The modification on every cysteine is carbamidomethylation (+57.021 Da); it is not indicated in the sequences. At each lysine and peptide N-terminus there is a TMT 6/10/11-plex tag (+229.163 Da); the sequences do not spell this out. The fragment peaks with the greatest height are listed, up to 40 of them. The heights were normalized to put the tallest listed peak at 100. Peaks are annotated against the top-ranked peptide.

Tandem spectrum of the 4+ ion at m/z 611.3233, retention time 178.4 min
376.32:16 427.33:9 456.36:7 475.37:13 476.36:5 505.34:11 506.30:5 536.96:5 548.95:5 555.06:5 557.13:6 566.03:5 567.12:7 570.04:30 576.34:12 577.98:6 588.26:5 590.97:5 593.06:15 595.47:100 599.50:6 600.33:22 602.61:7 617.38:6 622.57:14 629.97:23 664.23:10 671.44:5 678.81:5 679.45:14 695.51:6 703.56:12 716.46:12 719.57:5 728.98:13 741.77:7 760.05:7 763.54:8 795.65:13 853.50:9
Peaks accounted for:
- y7^2+, 427.33
- y10^2+, 593.06
- a3 or y5-NH3, 600.33
- y5, 617.38
- b9^2+, 629.97
- b10^2+, 703.56
- y6, 716.46
- b11^2+, 760.05
- b12^2+, 795.65
- y7, 853.50
What it could be:
- RLEEALMADM[Oxidation]LAHVEELAR, probability 85%
Molecular formula: C101[13C]4H177N28[15N]O33S2
Intensity explained: 27%
Bond coverage: 6 of 18
Residues the ladder does not order: R1-D9, E15-R19

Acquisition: The sample comes from Homo sapiens. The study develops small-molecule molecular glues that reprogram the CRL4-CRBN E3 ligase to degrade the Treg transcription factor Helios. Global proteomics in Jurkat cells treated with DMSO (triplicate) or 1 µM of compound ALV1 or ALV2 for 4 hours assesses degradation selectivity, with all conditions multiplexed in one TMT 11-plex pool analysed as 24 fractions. Recorded for this sample: run type: fraction series; strain: Jurkat; material: cells; health: T-cell acute lymphoblastic leukemia cell line; time: 4 hours; tmt channels: vehicle (DMSO) x3, ALV1 1 µM, ALV2 1 µM; fraction: 7. Proteins were subjected to digestion with trypsin. MS2 spectra: CID, acquired on Orbitrap Fusion Lumos. Fragments were measured at unit resolution, so match them within 0.5 m/z.